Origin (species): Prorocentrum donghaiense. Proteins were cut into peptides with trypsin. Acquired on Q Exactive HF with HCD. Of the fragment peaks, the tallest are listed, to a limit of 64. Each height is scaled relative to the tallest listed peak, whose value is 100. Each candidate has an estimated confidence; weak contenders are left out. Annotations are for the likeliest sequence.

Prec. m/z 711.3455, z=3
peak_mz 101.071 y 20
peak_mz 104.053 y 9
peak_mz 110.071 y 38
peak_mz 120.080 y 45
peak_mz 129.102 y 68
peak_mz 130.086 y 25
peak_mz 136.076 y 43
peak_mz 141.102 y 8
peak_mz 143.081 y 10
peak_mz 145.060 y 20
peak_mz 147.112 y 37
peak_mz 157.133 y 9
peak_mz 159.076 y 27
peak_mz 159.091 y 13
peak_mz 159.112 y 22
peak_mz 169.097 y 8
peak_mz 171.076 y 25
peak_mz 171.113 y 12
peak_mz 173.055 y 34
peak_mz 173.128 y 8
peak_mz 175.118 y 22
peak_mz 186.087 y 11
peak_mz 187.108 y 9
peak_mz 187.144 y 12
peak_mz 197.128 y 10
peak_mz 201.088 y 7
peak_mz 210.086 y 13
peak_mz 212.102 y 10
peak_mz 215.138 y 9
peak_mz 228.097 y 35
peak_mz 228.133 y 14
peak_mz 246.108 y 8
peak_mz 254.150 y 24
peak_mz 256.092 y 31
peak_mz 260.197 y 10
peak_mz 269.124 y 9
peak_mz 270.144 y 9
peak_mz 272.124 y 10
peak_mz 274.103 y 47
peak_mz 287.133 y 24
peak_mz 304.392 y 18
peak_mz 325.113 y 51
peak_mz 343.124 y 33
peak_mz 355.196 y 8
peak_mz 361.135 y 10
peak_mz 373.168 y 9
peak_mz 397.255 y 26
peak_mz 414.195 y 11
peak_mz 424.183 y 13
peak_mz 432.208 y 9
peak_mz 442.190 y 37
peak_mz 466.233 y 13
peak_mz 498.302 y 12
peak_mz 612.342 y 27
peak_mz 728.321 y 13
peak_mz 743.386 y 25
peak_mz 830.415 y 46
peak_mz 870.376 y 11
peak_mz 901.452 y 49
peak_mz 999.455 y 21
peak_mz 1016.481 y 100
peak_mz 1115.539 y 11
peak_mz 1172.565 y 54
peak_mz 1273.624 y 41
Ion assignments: y1 +K (147.112), y2 +L (260.197), y3 +H (397.255), y4 +T (498.302), y5 +N (612.342), y6 +M (743.386), y7 +S (830.415), y8 +A (901.452), y9 +D (1016.481), y10 +V (1115.539), y11 +G (1172.565), y12 +T (1273.624), b2 +N[+0.9840]G (173.055), b3 +T (274.103), b4 +S (361.135), y1-H2O (129.102), y1-NH3 (130.086), b3-H2O (256.092), b4-H2O (343.124), b5-H2O (442.190), b8-H2O (728.321), a2 (145.060), a3 (246.108), internal-GT (159.076), internal-SV-CO (159.112), internal-SV-H2O (169.097), internal-QG (186.087), internal-SV (187.108), internal-TL-CO (187.144), internal-TL-H2O (197.128), internal-TL (215.138), internal-VQ (228.133), internal-QGT-H2O (269.124), internal-GVD (272.124), internal-QGT (287.133), internal-TGVD (373.168), Q immonium (101.071), M immonium (104.053), H immonium (110.071)
Best hit: N[+0.9840]GTSVQGTLTGVDASMNTHLK
Estimated confidence: 98%
PTMs: deamidation on N1 | Molecular formula: C87H146N26O34S | Theoretical neutral mass: 2131.0215 Da | Measured neutral mass: 2131.015 Da